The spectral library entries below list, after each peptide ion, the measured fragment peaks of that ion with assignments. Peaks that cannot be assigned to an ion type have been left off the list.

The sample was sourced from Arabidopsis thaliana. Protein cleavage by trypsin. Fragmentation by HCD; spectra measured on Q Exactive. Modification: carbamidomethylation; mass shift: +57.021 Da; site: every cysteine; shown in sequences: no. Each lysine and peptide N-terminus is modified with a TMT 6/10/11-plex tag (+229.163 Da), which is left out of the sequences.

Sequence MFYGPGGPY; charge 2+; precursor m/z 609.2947
120.080:41 <imm(F)>
136.075:35 <imm(Y)>
155.081:32 <internal GP>
212.102:15 <internal GPG>
230.169:82 <intact tag>
279.132:100 <y2>
333.214:11 <a1>
336.154:9 <y3>
361.209:51 <b1>
480.286:17 <a2>
508.275:49 <b2>
643.348:21 <a3>
671.333:39 <b3>
728.359:73 <b4>
854.442:6 <a6>
882.432:30 <b6>
911.466:15 <a7>
939.458:18 <b7>
Estimated confidence: 0.99